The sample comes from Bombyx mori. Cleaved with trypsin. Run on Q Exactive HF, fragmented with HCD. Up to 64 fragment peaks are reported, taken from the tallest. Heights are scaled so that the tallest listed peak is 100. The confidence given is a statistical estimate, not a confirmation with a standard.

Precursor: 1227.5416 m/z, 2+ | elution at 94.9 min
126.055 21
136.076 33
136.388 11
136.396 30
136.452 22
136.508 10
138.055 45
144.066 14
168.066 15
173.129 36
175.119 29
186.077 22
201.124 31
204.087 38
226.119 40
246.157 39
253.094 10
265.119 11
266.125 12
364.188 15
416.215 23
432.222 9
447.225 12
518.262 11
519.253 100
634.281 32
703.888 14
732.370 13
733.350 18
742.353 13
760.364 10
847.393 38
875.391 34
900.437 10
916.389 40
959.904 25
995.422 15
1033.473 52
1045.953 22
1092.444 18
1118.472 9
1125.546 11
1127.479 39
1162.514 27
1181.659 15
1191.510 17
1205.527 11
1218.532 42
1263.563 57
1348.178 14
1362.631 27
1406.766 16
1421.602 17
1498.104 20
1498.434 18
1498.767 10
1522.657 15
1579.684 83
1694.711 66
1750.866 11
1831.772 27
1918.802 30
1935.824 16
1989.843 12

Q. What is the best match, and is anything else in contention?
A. {"TVYTASHDGC(cam)VTEWNVDSGEAR": "very strong, 99%"}

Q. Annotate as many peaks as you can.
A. {"175.12": "y1", "246.16": "y2", "432.22": "y4", "519.25": "y5", "634.28": "y6", "733.35": "y7", "847.39": "y8", "1033.47": "y9", "1162.51": "y10", "1263.56": "y11", "1362.63": "y12", "1522.66": "y13", "1579.68": "y14", "1694.71": "y15", "1831.77": "y16", "916.39": "y16 2+", "1918.80": "y17", "959.90": "y17 2+", "1989.84": "y18", "995.42": "y18 2+", "1045.95": "y19 2+", "1127.48": "y20 2+", "201.12": "b2", "364.19": "b3", "760.36": "b7", "875.39": "b8", "1092.44": "b10", "1191.51": "b11", "1421.60": "b13", "1935.82": "b17", "1118.47": "y20-H2O 2+", "447.23": "b4-H2O", "518.26": "b5-H2O", "742.35": "b7-H2O", "173.13": "a2", "732.37": "a7", "1218.53": "parent-H2O 2+", "253.09": "internal-HD", "265.12": "internal-YT", "136.08": "immonium Y"}

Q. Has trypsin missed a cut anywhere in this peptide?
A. Missed sites: 0.